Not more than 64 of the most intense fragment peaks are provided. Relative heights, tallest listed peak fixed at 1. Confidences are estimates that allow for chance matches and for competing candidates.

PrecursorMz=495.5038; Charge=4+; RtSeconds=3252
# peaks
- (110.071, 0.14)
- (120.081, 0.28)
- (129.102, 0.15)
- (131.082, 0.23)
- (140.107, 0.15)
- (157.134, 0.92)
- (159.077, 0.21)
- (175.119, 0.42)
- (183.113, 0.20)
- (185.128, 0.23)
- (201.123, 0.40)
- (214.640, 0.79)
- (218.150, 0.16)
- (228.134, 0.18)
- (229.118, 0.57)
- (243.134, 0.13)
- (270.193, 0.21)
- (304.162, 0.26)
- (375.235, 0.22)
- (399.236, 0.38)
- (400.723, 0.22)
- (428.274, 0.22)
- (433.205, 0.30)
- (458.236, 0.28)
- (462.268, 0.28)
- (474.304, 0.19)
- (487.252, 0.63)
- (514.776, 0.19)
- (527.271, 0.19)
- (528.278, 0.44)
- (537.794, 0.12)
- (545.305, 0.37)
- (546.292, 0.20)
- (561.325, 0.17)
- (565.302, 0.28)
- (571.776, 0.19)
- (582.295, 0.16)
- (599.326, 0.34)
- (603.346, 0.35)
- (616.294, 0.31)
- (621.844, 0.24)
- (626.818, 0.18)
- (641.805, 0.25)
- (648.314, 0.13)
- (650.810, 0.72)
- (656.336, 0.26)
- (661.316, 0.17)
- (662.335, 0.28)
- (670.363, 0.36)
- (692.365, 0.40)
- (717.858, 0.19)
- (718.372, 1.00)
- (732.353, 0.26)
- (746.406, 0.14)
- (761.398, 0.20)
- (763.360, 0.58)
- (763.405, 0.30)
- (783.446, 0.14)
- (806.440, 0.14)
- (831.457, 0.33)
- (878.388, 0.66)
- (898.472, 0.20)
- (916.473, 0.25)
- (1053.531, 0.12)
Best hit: RLEEQAAQHK(prop)ADIEER - 0.90
Mods: propionylation on K10 | Share of listed intensity explained: 24% | Bonds covered: 13 of 15 | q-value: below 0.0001 | Protein match: Plectin (PLEC, Q15149) | Location: 2016-2031 | Neutral mass: 1977.986 Da | Order not fixed by the main ion series: R1-L2, A7-Q8
Peak identities: b4 = 528.278, y1 = 175.119, b3 = 399.236, y3 = 433.205, y11++ = 662.335, b5 = 656.336, y2 = 304.162, y6 = 732.353, y7 = 916.473, b2 = 270.193, y4 = 546.292, y7-H2O = 898.472, y8++ = 527.271, y12-NH3++ = 717.858, y10++ = 626.818, y5 = 661.316, y9-H2O++ = 582.295, immonium H = 110.071, y8 = 1053.531

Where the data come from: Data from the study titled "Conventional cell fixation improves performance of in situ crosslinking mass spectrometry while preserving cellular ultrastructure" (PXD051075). Organisms in this study: Escherichia coli and Homo sapiens. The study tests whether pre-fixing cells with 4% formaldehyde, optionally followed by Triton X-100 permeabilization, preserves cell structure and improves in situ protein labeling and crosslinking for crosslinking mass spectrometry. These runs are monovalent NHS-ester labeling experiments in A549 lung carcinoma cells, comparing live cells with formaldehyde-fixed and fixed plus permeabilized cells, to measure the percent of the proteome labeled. Sample details: strain: A549; material: cells; treatment: 4% formaldehyde fixation; dose: 1 mM labeling reagent; time: 30 min labeling; medium: Ham's F-12K with 10% FBS. Digestion: trypsin. Fragmentation: HCD; instrument: Orbitrap Eclipse.